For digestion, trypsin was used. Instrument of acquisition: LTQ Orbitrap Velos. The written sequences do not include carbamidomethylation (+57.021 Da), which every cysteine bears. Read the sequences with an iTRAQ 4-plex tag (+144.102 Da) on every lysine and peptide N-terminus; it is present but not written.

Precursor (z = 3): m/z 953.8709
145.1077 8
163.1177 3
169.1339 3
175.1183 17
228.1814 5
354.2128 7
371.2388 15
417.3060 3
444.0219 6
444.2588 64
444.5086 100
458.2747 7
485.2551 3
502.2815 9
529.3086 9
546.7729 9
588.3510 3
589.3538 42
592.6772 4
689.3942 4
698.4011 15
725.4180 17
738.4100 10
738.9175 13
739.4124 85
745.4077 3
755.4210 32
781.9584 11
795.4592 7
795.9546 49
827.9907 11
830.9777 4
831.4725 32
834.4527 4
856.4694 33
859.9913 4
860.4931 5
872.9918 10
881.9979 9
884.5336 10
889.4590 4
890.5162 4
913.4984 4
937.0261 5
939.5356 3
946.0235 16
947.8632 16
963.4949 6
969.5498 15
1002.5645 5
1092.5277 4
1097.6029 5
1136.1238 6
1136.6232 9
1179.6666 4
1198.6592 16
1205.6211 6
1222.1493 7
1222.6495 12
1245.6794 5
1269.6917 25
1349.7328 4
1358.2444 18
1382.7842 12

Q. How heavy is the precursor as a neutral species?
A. Result 2858.591 Da; calc: (m/z − 1.00728) × 3.

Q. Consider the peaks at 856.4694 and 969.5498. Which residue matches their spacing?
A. Here the gap is 113.0804, a match for leucine or isoleucine (L/I) with its residue mass of 113.0841.

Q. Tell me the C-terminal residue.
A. R = arginine.

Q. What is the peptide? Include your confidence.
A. KGDSSAEELKLATQLTGPVMPVR
Confidence in the match: confident

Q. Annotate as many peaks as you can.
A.
* 739.4124 = b10++
* 795.9546 = b11++
* 589.3538 = b3
* 856.4694 = y8
* 755.4210 = y7
* 831.4725 = b12++
* 1269.6917 = y12
* 175.1183 = y1
* 946.0235 = b14++
* 947.8632 = prec-H2O+++
* 1198.6592 = y11
* 371.2388 = y3
* 969.5498 = y9
* 698.4011 = y6
* 1382.7842 = y13
* 1222.6495 = y22++ M+1
* 827.9907 = y14++
* 872.9918 = b13-H2O++
* 884.5336 = y15++
* 502.2815 = y4
* 546.7729 = b8++
* 881.9979 = b13++
* 1136.6232 = y20++ M+1
* 145.1077 = whole tag
* 1222.1493 = y22++
* 354.2128 = y3-NH3
* 963.4949 = b7
* 1136.1238 = y20++
* 1205.6211 = b9
* 1002.5645 = b15++
* 937.0261 = b14-H2O++
* 1097.6029 = y10
* 834.4527 = b6
* 1179.6666 = b19++
* 1092.5277 = b8
* 417.3060 = b1
* 745.4077 = b5-H2O
* 485.2551 = y4-NH3

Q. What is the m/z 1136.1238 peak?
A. What appears at m/z 1136.1238 is y20++, namely the last 20 residues (SSAEELKLATQLTGPVMPVR), charge 2+.

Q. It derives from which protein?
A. Large ribosomal subunit protein eL13 (RPL13, P26373), residues 136 to 158.

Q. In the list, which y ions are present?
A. y1, y3, y4, y6, y7, y8, y9, y10, y11, y12, y13, y14, y15, y20 and y22.

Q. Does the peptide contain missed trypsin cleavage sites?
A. 2 missed: after K1 and K10.